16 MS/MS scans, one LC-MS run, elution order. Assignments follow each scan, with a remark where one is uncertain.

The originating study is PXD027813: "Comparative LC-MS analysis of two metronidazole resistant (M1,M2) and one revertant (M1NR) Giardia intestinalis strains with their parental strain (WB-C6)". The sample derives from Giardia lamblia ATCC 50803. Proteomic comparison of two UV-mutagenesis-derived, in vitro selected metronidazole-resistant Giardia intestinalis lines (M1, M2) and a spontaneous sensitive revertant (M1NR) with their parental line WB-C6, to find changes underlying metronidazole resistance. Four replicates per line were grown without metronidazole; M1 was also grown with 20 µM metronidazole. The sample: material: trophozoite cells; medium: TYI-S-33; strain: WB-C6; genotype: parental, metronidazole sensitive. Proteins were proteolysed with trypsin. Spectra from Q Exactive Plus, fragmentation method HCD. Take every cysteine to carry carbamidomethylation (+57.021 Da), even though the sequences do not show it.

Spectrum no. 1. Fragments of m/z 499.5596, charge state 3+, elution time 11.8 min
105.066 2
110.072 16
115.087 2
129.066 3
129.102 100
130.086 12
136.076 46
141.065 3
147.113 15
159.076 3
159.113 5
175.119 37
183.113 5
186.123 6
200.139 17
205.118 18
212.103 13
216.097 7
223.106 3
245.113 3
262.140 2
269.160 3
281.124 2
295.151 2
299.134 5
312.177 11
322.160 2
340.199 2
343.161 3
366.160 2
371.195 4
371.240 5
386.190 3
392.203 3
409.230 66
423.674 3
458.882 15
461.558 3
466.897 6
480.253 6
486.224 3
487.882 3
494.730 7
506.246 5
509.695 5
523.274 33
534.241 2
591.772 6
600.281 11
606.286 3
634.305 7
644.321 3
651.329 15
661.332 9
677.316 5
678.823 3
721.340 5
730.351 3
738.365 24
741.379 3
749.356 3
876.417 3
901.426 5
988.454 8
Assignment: AKS[+79.9663]AASYSQNPHR (high, 95%)
Share of listed intensity explained: 62%; Backbone bonds with an ion: 9 of 12
Labelled peaks:
mz,ion
409.230,y(3)
136.076,immonium Y
175.119,y(1)
523.274,y(4)
738.365,y(6)
205.118,y(3)^2+
200.139,b(2)
110.072,immonium H
651.329,y(5)
212.103,internal NP
600.281,y(11)-H3PO4^2+
312.177,y(2)
661.332,b(7)-H3PO4
988.454,y(8)
216.097,internal SQ
634.305,y(5)-NH3
494.730,y(8)^2+
466.897,precursor-H3PO4^3+
721.340,y(6)-NH3
506.246,y(4)-NH3
901.426,y(7)
183.113,b(2)-NH3
141.065,internal AS-H2O
423.674,b(8)^2+
269.160,b(3)-H3PO4
876.417,b(9)-H3PO4
392.203,y(3)-NH3
159.076,internal AS
486.224,y(8)-NH3^2+
340.199,b(4)-H3PO4
295.151,y(2)-NH3
262.140,y(4)^2+

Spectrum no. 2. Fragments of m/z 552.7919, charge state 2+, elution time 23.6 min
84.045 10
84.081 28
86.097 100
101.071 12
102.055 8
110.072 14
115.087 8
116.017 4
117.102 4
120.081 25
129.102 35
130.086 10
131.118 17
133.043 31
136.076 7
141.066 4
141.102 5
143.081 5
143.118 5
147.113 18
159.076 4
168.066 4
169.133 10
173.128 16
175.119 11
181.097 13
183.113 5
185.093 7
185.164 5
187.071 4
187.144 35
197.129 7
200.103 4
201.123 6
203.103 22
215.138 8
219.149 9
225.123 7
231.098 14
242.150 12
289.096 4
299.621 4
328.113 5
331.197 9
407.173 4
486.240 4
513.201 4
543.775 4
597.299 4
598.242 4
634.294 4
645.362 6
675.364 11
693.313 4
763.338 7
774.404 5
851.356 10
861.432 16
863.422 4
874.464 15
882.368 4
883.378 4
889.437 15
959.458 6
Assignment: LQSELNSPSK at M+2 (very high, 98%)
Share of listed intensity explained: 39%; Backbone bonds with an ion: 5 of 9
Labelled peaks:
mz,ion
86.097,immonium L/I
129.102,y(1)-H2O
84.081,immonium K-NH3
147.113,y(1)
861.432,y(8)
242.150,b(2)
101.071,immonium Q
84.045,immonium E-H2O
130.086,y(1)-NH3
331.197,y(3)
102.055,immonium E
225.123,b(2)-NH3
645.362,y(6)
774.404,y(7)
486.240,y(9)-H2O^2+

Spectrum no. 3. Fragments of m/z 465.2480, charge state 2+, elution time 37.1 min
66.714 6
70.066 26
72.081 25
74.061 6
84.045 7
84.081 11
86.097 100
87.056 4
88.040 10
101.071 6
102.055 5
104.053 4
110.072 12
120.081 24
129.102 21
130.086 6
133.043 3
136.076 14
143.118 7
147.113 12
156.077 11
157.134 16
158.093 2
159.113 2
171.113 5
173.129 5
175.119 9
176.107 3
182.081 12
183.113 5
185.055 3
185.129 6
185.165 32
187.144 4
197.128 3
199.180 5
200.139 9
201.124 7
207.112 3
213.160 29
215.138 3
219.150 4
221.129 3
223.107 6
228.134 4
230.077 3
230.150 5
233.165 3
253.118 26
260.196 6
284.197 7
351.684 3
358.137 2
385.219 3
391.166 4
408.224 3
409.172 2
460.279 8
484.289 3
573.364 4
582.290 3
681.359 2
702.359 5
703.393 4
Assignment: GGLSMVTKH (low, 55%); alternatively other (low, 45%)
Labelled peaks:
mz,ion
86.097,immonium L/I
72.081,immonium V
110.072,immonium H
156.077,y(1)
84.081,immonium K-NH3
200.139,a(3)
74.061,immonium T
702.359,y(6)
87.056,a(2)
228.134,b(3)
104.053,immonium M
351.684,y(6)^2+
484.289,y(4)
408.224,y(7)^2+
385.219,y(3)

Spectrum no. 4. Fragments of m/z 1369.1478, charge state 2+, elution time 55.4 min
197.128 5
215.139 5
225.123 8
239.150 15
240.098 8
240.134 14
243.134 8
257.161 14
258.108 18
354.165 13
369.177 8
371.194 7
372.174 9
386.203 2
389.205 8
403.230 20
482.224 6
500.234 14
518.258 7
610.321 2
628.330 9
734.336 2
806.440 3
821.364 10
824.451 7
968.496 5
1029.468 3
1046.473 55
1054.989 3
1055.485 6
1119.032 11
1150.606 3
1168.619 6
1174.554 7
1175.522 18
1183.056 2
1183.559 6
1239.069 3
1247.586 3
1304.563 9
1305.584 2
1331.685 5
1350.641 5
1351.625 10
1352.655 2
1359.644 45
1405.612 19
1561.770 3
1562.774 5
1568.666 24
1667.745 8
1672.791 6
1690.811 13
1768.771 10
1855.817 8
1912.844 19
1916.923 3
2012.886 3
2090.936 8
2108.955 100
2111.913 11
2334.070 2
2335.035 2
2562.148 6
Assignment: ELEQKPVGSTVYTEEPGASSEDLDR at M+1 (very high, 99%)
Share of listed intensity explained: 88%; Backbone bonds with an ion: 18 of 24
Labelled peaks:
mz,ion
2108.955,y(20)
1046.473,y(10)
1359.644,precursor-H2O^2+
1568.666,y(14)
403.230,y(3)
1405.612,y(13)
1912.844,y(18)
258.108,internal EQ
1175.522,y(11)
257.161,internal QK
500.234,b(4)
1690.811,b(15)
354.165,b(3)-H2O
1119.032,y(21)^2+
821.364,y(7)
1768.771,y(16)
1304.563,y(12)
628.330,b(5)
372.174,b(3)
240.098,internal EQ-H2O
243.134,b(2)
225.123,b(2)-H2O
1667.745,y(15)
2090.936,y(20)-H2O
1855.817,y(17)
1174.554,y(22)-NH3^2+
371.194,internal LEQ
518.258,y(4)
824.451,b(7)
1183.559,y(22)^2+ 13C
482.224,b(4)-H2O
1055.485,y(20)^2+ 13C
2562.148,b(24)
1672.791,b(15)-H2O
1168.619,b(11)
197.128,internal PV
1562.774,b(14) 13C
215.139,a(2)
968.496,b(9)
1331.685,b(12)
1561.770,b(14)
1150.606,b(11)-H2O
1054.989,y(20)^2+
1239.069,y(23)-NH3^2+
1247.586,y(23)^2+
806.440,b(7)-H2O
610.321,b(5)-H2O
1183.056,y(22)^2+
386.203,y(3)-NH3
2334.070,b(22)
734.336,y(6)

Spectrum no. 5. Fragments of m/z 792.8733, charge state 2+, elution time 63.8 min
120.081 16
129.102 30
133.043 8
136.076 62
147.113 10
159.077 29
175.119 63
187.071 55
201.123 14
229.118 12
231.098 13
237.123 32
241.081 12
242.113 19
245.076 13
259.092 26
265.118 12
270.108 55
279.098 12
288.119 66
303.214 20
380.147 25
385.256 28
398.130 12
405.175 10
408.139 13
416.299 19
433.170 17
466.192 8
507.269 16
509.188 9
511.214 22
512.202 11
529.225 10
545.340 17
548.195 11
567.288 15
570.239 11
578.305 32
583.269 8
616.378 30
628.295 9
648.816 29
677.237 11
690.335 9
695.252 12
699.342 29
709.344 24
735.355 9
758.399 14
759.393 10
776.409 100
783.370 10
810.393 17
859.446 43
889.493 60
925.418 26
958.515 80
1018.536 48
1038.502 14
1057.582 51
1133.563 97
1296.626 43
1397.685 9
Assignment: DATYDEICAEIKR at M+1 (very high, 99%)
Share of listed intensity explained: 64%; Backbone bonds with an ion: 11 of 12
Labelled peaks:
mz,ion
776.409,y(6)
1133.563,y(9)
288.119,b(3)
175.119,y(1)
136.076,immonium Y
889.493,y(7)
270.108,b(3)-H2O
187.071,b(2)
1018.536,y(8)
1296.626,y(10)
237.123,internal TY-CO
616.378,y(5)
699.342,y(11)^2+
648.816,y(10)^2+
159.077,a(2)
380.147,internal TYD
303.214,y(2)
416.299,y(3)
433.170,b(4)-H2O
545.340,y(4)
567.288,y(9)^2+
758.399,y(6)-H2O
245.076,internal DE
408.139,internal YDE
265.118,internal TY
695.252,b(6)
279.098,internal YD
548.195,b(5)-H2O
677.237,b(6)-H2O
783.370,precursor-H2O^2+
1397.685,y(11)
690.335,y(11)-H2O^2+
509.188,internal TYDE
133.043,immonium C(cam)

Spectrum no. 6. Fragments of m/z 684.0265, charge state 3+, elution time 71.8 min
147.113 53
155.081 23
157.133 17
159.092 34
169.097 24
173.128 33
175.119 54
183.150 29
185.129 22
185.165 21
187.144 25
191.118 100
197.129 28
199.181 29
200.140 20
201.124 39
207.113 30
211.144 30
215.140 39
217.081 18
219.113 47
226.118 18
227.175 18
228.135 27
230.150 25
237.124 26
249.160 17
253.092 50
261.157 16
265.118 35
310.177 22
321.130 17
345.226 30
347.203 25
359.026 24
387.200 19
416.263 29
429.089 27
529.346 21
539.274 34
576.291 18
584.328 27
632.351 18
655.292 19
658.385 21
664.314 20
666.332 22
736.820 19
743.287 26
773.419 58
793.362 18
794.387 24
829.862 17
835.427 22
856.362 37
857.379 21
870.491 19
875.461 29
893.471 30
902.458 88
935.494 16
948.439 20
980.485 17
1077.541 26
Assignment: SFTSKDPANILNATLSQNK at M+1 (very low, 35%); alternatively other (moderate, 65%)
Labelled peaks:
mz,ion
147.113,y(1)
207.113,a(2)
875.461,y(8)
948.439,b(9)
261.157,y(2)

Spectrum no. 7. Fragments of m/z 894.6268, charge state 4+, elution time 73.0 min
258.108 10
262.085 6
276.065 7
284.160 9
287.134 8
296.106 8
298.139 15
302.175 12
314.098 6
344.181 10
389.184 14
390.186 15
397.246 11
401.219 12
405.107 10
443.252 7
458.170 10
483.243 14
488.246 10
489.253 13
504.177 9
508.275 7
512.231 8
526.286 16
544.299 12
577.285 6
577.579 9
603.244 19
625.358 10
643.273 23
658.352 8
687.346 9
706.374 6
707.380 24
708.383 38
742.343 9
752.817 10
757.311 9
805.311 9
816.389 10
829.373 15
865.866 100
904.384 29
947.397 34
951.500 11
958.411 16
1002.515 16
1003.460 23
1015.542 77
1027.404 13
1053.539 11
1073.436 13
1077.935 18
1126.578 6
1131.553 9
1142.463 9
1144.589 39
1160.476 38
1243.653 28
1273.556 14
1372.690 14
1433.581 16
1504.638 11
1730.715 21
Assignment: VVDCEPGFVSAQETCYPEACISDESVCGGHGR at M+3 (very high, 98%)
Share of listed intensity explained: 53%; Backbone bonds with an ion: 19 of 31
Labelled peaks:
mz,ion
865.866,y(16)^2+
1160.476,y(11)
947.397,y(17)^2+
904.384,b(8)
643.273,y(6)
1003.460,b(9)
1730.715,y(16)
603.244,b(5)
1077.935,y(19)^2+
958.411,y(9)
1433.581,y(13)
829.373,y(8)
298.139,internal PEA
1273.556,y(12)
483.243,y(5)
1073.436,y(10)
1027.404,y(18)^2+
401.219,internal PGFV
1504.638,y(14)
752.817,y(14)^2+
405.107,internal DCE
258.108,internal QE
458.170,internal PEAC
757.311,b(7)
742.343,y(7)
577.579,y(16)^3+
504.177,internal VDCE
1142.463,y(20)^2+
287.134,internal SAQ
276.065,internal DC
262.085,internal TC

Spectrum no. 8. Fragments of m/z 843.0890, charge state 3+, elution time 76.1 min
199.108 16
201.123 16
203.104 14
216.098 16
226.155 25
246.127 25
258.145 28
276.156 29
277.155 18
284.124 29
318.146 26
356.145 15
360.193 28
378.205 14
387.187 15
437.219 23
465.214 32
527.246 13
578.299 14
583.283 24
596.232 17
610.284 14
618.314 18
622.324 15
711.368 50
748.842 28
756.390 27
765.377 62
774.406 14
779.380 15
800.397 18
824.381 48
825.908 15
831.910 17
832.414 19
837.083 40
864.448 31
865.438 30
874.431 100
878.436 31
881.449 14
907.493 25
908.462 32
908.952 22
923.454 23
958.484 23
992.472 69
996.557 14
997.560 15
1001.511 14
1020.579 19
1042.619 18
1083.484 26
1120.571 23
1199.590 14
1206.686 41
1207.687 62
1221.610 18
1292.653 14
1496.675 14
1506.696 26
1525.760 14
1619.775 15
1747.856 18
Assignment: KPEELNPVIFDENHVFGGVEEK at M+1 (very high, 99%)
Share of listed intensity explained: 33%; Backbone bonds with an ion: 11 of 21
Labelled peaks:
mz,ion
765.377,y(7)
711.368,b(6)
837.083,precursor-NH3^3+
908.462,y(16)^2+
864.448,y(8)
276.156,y(2)
258.145,y(2)-H2O
1506.696,y(13)
907.493,b(8)
226.155,b(2)
1020.579,b(9)
832.414,b(14)^2+ 13C
618.314,y(6)
831.910,b(14)^2+
356.145,internal PEE
387.187,y(3)-H2O
1619.775,y(14)
1001.511,y(9)
203.104,y(3)^2+
1199.590,y(21)^2+
1525.760,b(13)
881.449,b(15)^2+

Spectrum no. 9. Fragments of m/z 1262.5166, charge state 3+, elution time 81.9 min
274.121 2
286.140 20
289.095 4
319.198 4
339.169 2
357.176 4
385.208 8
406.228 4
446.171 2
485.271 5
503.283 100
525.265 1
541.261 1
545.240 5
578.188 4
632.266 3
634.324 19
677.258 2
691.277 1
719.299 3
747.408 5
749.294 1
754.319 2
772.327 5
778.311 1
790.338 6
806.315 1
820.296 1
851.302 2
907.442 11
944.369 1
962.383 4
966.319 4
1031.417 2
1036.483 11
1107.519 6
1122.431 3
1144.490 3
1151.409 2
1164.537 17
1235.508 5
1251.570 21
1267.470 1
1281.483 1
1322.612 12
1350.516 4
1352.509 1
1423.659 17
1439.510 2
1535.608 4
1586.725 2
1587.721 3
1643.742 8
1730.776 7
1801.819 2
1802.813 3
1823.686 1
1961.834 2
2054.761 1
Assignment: DGLVCSSAGDCIDGQCQCASGYTASGAECLMPSATK at M+1 (very high, 99%)
Share of listed intensity explained: 91%; Backbone bonds with an ion: 28 of 35
Labelled peaks:
mz,ion
503.283,y(5)
1251.570,y(12)
286.140,b(3)
634.324,y(6)
1423.659,y(14)
1164.537,y(11)
1322.612,y(13)
907.442,y(8)
1036.483,y(9)
385.208,b(4)
1643.742,y(16)
1730.776,y(17)
790.338,b(8)
1107.519,y(10)
485.271,y(5)-H2O
545.240,b(5)
1235.508,b(12)
772.327,b(8)-H2O
747.408,y(7)
962.383,b(10)
406.228,y(4)
319.198,y(3)
357.176,internal PSAT
1535.608,b(15)
289.095,internal QC
1350.516,b(13)
1122.431,b(11)
1802.813,y(18) 13C
632.266,b(6)
1587.721,y(15) 13C
719.299,b(7)
1586.725,y(15)
446.171,internal GDCI
1961.834,y(19)
1801.819,y(18)
274.121,internal CI
1823.686,b(17)
2054.761,b(19)
944.369,b(10)-H2O

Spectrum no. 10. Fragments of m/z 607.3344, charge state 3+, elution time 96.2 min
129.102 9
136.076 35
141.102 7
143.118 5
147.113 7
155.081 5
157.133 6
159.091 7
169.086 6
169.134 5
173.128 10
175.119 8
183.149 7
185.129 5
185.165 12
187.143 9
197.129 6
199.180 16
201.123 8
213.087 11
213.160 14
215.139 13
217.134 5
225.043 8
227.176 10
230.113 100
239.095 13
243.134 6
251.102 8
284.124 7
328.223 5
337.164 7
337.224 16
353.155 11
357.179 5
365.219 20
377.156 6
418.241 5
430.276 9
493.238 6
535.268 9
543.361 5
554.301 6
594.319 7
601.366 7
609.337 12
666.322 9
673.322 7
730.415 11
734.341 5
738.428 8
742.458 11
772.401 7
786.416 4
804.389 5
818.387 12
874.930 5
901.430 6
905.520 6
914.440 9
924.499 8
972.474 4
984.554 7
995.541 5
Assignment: TVNLDEGAIYGAALIAAR at M+2 (moderate, 70%); alternatively other (very low, 30%)
Labelled peaks:
mz,ion
136.076,immonium Y
742.458,y(8)
173.128,a(2)
430.276,y(4)
201.123,b(2)
175.119,y(1)
905.520,y(9)
543.361,y(5)

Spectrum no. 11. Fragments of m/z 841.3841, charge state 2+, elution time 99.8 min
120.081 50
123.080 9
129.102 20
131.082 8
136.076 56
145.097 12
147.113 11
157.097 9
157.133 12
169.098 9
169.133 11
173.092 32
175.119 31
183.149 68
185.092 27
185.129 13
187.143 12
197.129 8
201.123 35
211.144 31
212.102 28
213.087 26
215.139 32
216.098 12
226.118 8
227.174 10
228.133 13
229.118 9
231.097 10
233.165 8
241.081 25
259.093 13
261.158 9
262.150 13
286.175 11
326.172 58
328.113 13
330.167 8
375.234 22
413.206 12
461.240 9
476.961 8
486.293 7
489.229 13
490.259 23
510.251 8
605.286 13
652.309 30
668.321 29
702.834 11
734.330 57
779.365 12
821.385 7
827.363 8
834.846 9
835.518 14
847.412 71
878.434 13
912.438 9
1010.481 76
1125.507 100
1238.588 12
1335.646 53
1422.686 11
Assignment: EESPIDYLEDDLSR at M+1 (very high, 99%)
Share of listed intensity explained: 62%; Backbone bonds with an ion: 12 of 13
Labelled peaks:
mz,ion
1125.507,y(9)
1010.481,y(8)
847.412,y(7)
183.149,internal PI-CO
326.172,internal PID
734.330,y(6)
136.076,immonium Y
1335.646,y(11)
201.123,internal LS
211.144,internal PI
175.119,y(1)
668.321,y(11)^2+
185.092,internal SP
241.081,b(2)-H2O
490.259,y(4)
375.234,y(3)
262.150,y(2)
259.093,b(2)
605.286,y(5)
328.113,b(3)-H2O
1238.588,y(10)
1422.686,y(12)
702.834,y(12)-H2O^2+
231.097,a(2)
229.118,internal ID
157.097,internal SP-CO

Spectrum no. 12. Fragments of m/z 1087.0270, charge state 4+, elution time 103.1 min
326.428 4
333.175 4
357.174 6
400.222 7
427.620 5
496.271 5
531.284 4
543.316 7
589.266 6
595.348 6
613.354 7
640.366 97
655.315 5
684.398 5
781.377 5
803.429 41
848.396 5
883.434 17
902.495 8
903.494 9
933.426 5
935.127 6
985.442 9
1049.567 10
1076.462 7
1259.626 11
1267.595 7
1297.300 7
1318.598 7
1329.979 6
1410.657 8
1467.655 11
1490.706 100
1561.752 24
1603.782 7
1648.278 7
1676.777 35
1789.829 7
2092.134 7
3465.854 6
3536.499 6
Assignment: INEGGYLADFPLPEKDPQTGHPTTIYDYCFVYPPIDAK at M+3 (low, 60%); alternatively other (low, 40%)
Labelled peaks:
mz,ion
640.366,y(6)
803.429,y(7)
1049.567,y(9)
903.494,y(8) 13C
902.495,y(8)
543.316,y(5)
1789.829,y(31)-NH3^2+
357.174,b(3)
933.426,b(9)
333.175,y(3)

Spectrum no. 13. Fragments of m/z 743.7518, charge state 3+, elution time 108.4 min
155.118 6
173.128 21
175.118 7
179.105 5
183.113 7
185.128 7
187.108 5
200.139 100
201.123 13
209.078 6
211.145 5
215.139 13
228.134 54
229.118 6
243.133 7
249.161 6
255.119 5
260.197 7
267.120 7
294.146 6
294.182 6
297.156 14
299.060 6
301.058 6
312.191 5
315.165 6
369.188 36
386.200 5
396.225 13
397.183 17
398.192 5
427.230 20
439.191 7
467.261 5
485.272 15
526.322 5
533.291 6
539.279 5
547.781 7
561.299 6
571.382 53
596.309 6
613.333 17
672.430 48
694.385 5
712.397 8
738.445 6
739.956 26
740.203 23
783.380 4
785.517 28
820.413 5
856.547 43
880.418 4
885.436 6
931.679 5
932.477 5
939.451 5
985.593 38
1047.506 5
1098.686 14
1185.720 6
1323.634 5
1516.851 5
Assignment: NISVAQVETTSLEALTPTLIK at M+1 (very high, 99%)
Share of listed intensity explained: 67%; Backbone bonds with an ion: 13 of 20
Labelled peaks:
mz,ion
200.139,a(2)
228.134,b(2)
571.382,y(5)
672.430,y(6)
856.547,y(8)
985.593,y(9)
785.517,y(7)
173.128,internal IS-CO
613.333,b(6)
485.272,b(5)
297.156,b(3)-H2O
1098.686,y(10)
396.225,b(4)-H2O
201.123,internal IS
215.139,internal LT
712.397,b(7)
183.113,internal IS-H2O
260.197,y(2)
243.133,internal LE
185.128,internal AL
315.165,b(3)
229.118,internal VE
294.182,internal LTP-H2O
596.309,b(6)-NH3
1185.720,y(11)
467.261,b(5)-H2O
312.191,internal LTP
694.385,b(7)-H2O
187.108,internal SV
1516.851,y(14)

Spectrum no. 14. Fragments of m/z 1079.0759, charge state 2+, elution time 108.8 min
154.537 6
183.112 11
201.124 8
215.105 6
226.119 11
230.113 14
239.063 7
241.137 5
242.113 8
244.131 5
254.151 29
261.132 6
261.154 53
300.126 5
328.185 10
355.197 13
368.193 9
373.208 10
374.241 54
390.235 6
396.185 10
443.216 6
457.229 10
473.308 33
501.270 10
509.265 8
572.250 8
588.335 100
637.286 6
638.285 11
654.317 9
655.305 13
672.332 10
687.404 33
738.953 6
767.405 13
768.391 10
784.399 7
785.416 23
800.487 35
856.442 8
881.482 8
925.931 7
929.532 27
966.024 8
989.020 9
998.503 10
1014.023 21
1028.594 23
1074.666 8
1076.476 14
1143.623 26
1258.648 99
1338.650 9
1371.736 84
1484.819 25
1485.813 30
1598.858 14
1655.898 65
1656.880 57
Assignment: LSATQGNLLDDVELVDVLNK at M+1 (very high, 99%)
Share of listed intensity explained: 78%; Backbone bonds with an ion: 16 of 19
Labelled peaks:
mz,ion
588.335,y(5)
1258.648,y(11)
1371.736,y(12)
1655.898,y(15)
374.241,y(3)
261.154,y(2)
800.487,y(7)
687.404,y(6)
473.308,y(4)
1485.813,y(13) 13C
254.151,b(3)-H2O
929.532,y(8)
1143.623,y(10)
1484.819,y(13)
785.416,b(8)
1028.594,y(9)
230.113,internal TQ
1598.858,y(14)
355.197,b(4)-H2O
767.405,b(8)-H2O
655.305,b(7)-NH3
183.112,b(2)-H2O
328.185,internal LVD
768.391,b(8)-NH3
373.208,b(4)
457.229,internal LLDD
672.332,b(7)
501.270,b(5)
654.317,b(7)-H2O
1338.650,b(13)-H2O
201.124,b(2)
881.482,b(9)-NH3
443.216,internal LDDV
215.105,internal DV
244.131,y(2)-NH3

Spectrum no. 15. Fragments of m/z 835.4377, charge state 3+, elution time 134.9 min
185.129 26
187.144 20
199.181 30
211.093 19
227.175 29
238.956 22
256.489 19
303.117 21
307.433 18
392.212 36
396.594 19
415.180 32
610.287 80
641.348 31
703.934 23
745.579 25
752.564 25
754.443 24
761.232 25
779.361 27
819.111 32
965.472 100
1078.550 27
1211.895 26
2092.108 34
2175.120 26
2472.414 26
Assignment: ALDDILLIIEDNSLNLQSMSASK at M+1 (high, 90%)
Share of listed intensity explained: 50%; Backbone bonds with an ion: 8 of 22
Labelled peaks:
mz,ion
965.472,y(9)
610.287,y(6)
392.212,y(4)
415.180,b(4)
641.348,b(6)
199.181,internal IL-CO
227.175,internal IL
1078.550,y(10)
185.129,b(2)
754.443,b(7)

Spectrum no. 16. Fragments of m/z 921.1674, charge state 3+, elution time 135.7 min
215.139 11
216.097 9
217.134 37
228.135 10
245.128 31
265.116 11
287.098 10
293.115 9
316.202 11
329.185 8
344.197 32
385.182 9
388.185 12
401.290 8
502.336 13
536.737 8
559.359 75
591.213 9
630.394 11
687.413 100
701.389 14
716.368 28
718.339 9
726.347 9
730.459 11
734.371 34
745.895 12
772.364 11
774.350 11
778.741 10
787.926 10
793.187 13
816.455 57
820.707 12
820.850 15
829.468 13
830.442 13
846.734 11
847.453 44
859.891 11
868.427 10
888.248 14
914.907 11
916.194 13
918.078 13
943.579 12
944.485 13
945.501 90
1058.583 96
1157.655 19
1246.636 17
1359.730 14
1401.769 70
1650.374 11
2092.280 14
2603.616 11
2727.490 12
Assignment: EYLSQLIINGDLPFVIEEGAGTLIR at M+1 (very high, 99%)
Share of listed intensity explained: 73%; Backbone bonds with an ion: 14 of 24
Labelled peaks:
mz,ion
687.413,y(7)
1058.583,y(10)
945.501,y(9)
559.359,y(5)
1401.769,y(13)
816.455,y(8)
847.453,b(7)
217.134,internal PF-CO
734.371,b(6)
344.197,internal PFV
245.128,internal PF
716.368,b(6)-H2O
1157.655,y(11)
1246.636,b(11)
701.389,y(13)^2+
1359.730,b(12)
502.336,y(4)
830.442,b(7)-NH3
388.185,b(3)-H2O
265.116,a(2)
215.139,internal TL
630.394,y(6)
287.098,internal NGD
228.135,internal IN
293.115,b(2)
216.097,internal SQ
329.185,internal LSQ
401.290,y(3)